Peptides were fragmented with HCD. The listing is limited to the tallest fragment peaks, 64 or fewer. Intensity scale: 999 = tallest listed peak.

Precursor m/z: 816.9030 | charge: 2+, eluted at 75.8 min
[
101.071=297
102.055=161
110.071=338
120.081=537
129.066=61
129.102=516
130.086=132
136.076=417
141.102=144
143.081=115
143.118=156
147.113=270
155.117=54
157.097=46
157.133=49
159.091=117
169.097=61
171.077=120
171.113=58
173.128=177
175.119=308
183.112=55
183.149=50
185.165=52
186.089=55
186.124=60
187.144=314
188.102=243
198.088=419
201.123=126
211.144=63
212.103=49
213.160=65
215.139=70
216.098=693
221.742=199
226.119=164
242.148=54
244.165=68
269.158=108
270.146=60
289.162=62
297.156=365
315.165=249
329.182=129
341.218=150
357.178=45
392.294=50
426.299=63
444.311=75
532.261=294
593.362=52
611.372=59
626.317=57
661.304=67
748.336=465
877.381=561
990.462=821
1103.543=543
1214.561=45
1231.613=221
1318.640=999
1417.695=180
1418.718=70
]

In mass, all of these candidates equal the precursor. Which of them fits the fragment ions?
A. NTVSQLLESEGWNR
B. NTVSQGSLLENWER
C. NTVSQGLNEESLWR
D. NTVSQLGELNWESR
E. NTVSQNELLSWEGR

NTVSQLLESEGWNR, option A.

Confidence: very strong, 99%
Fragment assignments: 1318.640: y_11; 990.462: y_8; 216.098: b_2; 877.381: y_7; 1103.543: y_9; 748.336: y_6; 198.088: b_2-H2O; 297.156: b_3-H2O; 175.119: y_1; 101.071: imm. Q; 532.261: y_4; 315.165: b_3; 188.102: a_2; 1231.613: y_10; 1417.695: y_12; 173.128: internal-TV-CO; 102.055: imm. E; 329.182: internal-SQL; 201.123: internal-TV; 159.091: imm. W; 661.304: y_5; 289.162: y_2; 626.317: b_6-NH3; 183.112: internal-TV-H2O; 242.148: internal-QL